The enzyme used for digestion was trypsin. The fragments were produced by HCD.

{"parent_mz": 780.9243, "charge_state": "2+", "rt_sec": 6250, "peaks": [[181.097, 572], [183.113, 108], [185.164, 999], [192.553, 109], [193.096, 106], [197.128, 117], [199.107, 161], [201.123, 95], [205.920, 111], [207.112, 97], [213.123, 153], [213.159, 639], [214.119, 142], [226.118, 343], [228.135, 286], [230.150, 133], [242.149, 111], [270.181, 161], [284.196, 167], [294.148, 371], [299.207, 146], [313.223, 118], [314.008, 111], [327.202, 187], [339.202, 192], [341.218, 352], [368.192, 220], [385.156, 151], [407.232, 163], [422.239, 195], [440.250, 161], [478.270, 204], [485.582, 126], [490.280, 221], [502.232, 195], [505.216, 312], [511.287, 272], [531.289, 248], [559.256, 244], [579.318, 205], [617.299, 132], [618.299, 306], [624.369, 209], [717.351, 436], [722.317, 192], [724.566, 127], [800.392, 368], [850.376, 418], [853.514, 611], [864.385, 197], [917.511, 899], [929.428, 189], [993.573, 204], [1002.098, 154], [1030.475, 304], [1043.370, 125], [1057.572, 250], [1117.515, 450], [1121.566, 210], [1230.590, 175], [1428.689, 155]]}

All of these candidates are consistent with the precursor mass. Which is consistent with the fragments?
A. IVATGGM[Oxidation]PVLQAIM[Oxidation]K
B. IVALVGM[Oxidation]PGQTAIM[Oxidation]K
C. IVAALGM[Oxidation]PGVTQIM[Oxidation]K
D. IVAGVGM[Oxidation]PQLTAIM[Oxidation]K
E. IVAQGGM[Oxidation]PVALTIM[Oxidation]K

(D)
Tally of matched b and y ions: 5 for A, 6 for B, 4 for C, 9 for D and 4 for E.

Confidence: 99%
Peak assignments: 294.148 y2; 407.232 y3; 478.270 y4; 579.318 y5; 917.511 y8; 1121.566 y10; 213.159 b2; 284.196 b3; 341.218 b4; 230.150 y2-CH4SO; 853.514 y8-CH4SO; 1057.572 y10-CH4SO; 185.164 a2; 313.223 a4; 214.119 GVG internal; 228.135 VAG internal; 327.202 VAGV internal; 339.202 PQL internal; 440.250 PQLT internal; 511.287 PQLTA internal; 624.369 PQLTAI internal
Likely also present: M[Oxidation]PSAVGYQPTLSTEM[Oxidation]GELQDR/3 at m/z 781.36, with 502.232 b5; 531.289 y4; 559.256 b6; 717.351 y6; 722.317 b7; 850.376 b8; 864.385 y7